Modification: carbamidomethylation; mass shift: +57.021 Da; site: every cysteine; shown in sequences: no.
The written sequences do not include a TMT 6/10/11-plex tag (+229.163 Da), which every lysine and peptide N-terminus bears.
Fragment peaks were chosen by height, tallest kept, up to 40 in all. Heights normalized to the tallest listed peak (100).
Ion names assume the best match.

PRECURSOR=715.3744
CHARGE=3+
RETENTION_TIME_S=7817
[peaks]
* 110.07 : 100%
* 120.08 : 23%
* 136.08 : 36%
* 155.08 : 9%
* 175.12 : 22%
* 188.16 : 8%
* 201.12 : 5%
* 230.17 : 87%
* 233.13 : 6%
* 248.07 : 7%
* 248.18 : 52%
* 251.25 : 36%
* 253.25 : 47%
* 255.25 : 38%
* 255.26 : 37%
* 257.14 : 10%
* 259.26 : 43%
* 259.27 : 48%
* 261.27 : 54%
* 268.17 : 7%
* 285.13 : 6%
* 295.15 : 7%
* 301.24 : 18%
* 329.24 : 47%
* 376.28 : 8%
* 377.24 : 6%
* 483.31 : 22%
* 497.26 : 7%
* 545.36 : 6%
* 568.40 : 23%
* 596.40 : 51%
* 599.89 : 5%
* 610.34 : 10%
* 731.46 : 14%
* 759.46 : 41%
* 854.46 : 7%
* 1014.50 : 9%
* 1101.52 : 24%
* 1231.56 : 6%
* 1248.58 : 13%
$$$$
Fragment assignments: y1 = 175.12 | y4 = 497.26 | y5 = 610.34 | y7 = 854.46 | y8 = 1014.50 | y9 = 1101.52 | b1 = 329.24 | b3 = 483.31 | b4 = 596.40 | b5 = 759.46 | y2-NH3 = 295.15 | y10-NH3 = 1231.56 | a1 = 301.24 | a4 = 568.40 | a5 = 731.46 | int PG = 155.08 | int SC = 248.07 | int HF-CO = 257.14 | int PGL = 268.17 | int HF = 285.13 | imm H = 110.07 | imm F = 120.08 | imm Y = 136.08 | whole tag = 230.17
Sequences that fit:
- VPGLYHFSCMILANHR, probability 99%
Modified residues: only the fixed ones; Chemical formula: C94[13C]4H151N26[15N]O23S2; Precursor error: -0.4 ppm; Share of listed intensity explained: 59%; Bond coverage: 10 of 15; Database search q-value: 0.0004

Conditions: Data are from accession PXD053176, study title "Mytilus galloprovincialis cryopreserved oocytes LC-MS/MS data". The sample under study is from Mytilus galloprovincialis. Conditions of this sample: material: oocytes; multiplexed conditions: seawater control, DMSO 1.5 M, ethylene glycol 1.5 M, each cryoprotectant with flash freezing or monitored slow freezing; fraction: 8. Protease for the digest: trypsin. The mass spectrometer was LTQ Orbitrap Elite.